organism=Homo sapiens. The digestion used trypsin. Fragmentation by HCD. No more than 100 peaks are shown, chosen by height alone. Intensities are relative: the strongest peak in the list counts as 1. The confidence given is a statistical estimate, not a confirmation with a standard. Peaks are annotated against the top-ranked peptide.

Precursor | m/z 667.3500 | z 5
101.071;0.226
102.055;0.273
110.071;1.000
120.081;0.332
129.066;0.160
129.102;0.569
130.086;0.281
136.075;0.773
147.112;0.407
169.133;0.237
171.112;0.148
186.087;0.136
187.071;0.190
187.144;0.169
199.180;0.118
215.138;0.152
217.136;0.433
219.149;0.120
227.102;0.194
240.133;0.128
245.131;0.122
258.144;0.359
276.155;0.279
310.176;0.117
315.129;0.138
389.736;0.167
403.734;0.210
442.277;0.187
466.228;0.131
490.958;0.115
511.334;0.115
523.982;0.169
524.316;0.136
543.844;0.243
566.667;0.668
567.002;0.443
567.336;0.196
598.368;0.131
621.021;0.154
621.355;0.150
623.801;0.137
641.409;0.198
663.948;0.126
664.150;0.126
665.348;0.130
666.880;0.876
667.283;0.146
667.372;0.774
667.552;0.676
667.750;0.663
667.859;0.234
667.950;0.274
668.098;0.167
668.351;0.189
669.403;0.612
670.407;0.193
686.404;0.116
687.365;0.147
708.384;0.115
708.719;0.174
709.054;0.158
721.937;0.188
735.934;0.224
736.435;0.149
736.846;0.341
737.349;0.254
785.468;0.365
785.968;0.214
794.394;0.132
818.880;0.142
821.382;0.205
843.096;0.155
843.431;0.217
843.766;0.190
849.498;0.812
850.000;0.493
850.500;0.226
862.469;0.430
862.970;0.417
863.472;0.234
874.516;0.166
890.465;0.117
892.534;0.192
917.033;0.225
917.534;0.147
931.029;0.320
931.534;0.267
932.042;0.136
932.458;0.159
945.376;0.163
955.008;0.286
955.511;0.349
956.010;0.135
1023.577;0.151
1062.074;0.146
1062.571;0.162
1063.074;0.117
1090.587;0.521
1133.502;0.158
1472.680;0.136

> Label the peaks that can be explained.
147.112 = y1 +K, 276.155 = y2 +E, 665.348 = y5 +FIE, 794.394 = y6 +E, 466.228 = y7^2 +H, 1133.502 = y9 +SD, 623.801 = y10^2 +L, 1472.680 = y12 +PE, 736.846 = y12^2, 843.096 = y21^3, 511.334 = b4, 598.368 = b5 +S, 669.403 = b6 +A, 403.734 = b7^2 +H, 686.404 = b12^2, 735.934 = b13^2 +V, 490.958 = b13^3, 785.468 = b14^2 +V, 523.982 = b14^3, 849.498 = b15^2 +Q, 566.667 = b15^3, 931.029 = b16^2 +Y, 621.021 = b16^3, 129.102 = y1-H2O, 130.086 = y1-NH3, 258.144 = y2-H2O, 641.409 = a6, 663.948 = precursor-NH3^5, 227.102 = internal PE, 101.071 = imm Q, 102.055 = imm E, 110.071 = imm H, 120.081 = imm F, 136.075 = imm Y, 524.316 = b14^3+i, 567.002 = b15^3+i, 567.336 = b15^3+2i, 621.355 = b16^3+i, 664.150 = precursor-NH3^5+i, 670.407 = b6+i, 736.435 = b13^2+i, 737.349 = y12^2+i, 785.968 = b14^2+i, 843.431 = y21^3+i, 843.766 = y21^3+2i, 850.000 = b15^2+i, 850.500 = b15^2+2i, 931.534 = b16^2+i, 932.042 = b16^2+2i

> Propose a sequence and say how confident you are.
1. RLLQSAHPVRVNVVQYPELSDHEFIEEK 99%

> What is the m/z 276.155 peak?
m/z 276.155, ion y2, the last 2 residues (EK), charge 1+.

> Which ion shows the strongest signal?
The peak at m/z 110.071 is imm H: the immonium ion of histidine.

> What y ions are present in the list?
y1, y2, y5, y6, y7, y9, y10, y12 and y21.

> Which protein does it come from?
Anaphase-promoting complex subunit 1 (ANAPC1, Q9H1A4), residues 1039 to 1066.